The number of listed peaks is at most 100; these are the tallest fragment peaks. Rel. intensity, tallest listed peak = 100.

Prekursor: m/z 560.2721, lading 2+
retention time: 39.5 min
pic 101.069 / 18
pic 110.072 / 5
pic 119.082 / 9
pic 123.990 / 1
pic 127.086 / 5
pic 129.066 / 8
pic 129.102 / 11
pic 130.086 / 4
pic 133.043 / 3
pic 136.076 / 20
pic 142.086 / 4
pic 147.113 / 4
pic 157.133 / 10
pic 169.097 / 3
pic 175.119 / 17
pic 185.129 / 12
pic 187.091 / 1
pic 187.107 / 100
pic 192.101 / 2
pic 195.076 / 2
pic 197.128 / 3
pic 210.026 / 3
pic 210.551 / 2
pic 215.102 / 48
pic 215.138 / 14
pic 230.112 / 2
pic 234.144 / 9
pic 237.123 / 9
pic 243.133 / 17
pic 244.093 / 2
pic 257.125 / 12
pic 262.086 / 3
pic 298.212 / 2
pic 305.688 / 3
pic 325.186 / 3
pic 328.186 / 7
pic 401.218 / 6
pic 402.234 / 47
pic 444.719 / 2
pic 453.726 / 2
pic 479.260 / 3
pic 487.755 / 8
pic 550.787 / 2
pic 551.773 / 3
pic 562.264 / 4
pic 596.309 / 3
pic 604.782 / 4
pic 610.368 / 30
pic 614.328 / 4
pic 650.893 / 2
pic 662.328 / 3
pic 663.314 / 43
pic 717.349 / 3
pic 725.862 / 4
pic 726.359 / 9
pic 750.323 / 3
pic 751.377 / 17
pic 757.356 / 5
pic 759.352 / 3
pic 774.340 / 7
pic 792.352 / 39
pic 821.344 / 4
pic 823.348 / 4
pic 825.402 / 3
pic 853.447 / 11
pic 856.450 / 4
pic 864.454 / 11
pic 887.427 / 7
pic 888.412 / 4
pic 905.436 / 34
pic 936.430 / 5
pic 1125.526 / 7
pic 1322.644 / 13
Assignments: 147.113: y_1 +K, 234.144: y_2 +S, 402.234: y_4 +PA, 562.264: y_5 +C[+57.0215], 663.314: y_6 +T, 792.352: y_7 +E, 905.436: y_8 +L, 215.102: b_2 +DV, 328.186: b_3 +L, 129.102: y_1-H2O, 130.086: y_1-NH3, 774.340: y_7-H2O, 887.427: y_8-H2O, 888.412: y_8-NH3, 187.107: a_2, 169.097: internal PA, 215.138: internal LE-CO, 243.133: internal LE, 262.086: internal TC[+57.0215], 133.043: imm C(cam)
Top hit: DVLETC[+57.0215]PASK 0.99
PTMs: carbamidomethylation on C6
Elemental formula: C46H78N12O18S
Error: +1.7 ppm
Species: Drosophila melanogaster
Precursor neutral mass: 1118.530 Da

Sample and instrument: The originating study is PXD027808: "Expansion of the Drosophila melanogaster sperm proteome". Sample: Drosophila melanogaster. Sample details: strain: w1118; material: sperm from seminal vesicles; time: 7 days old; medium: cornmeal medium. enzyme=trypsin. The mass spectrometer was Q Exactive.